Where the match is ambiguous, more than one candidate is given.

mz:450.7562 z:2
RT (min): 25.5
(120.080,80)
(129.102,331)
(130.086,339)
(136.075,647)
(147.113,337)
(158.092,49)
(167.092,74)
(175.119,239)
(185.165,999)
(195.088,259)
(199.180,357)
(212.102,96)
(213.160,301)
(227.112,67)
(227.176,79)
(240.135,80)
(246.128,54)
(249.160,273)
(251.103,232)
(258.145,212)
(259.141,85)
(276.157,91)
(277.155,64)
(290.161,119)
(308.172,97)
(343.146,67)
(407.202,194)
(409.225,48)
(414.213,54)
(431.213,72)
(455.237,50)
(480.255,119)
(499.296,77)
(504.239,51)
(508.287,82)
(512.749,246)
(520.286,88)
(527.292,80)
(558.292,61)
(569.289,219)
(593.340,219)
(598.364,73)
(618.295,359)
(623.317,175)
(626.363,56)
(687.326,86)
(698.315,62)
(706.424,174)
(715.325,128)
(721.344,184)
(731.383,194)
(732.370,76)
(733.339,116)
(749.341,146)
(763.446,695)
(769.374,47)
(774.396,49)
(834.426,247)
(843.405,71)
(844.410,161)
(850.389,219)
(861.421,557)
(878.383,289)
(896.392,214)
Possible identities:
1. HGIIGFTR [99%]
Elemental formula: C41H65N13O10
Mass error: +0.1 ppm
Matched intensity: 19%
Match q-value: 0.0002
Species: Mus musculus
Neutral mass: 899.498 Da
What each peak is:
m/z 763.446: y7
m/z 195.088: b2
m/z 175.119: y1
m/z 593.340: y5
m/z 706.424: y6
m/z 480.255: y4
m/z 290.161: b3-H2O
m/z 308.172: b3
m/z 259.141: y2-NH3
m/z 120.080: immonium F
m/z 167.092: a2
m/z 158.092: y1-NH3

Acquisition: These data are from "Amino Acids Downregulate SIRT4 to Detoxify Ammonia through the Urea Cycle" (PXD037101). In terms of species, the sample is from Mus musculus. Sample details: material: liver; extract: carbamyl-lysine peptide immunoenrichment. Proteins were proteolysed with trypsin. Mass spectrometer: Orbitrap Fusion Lumos. Fragmentation method: HCD.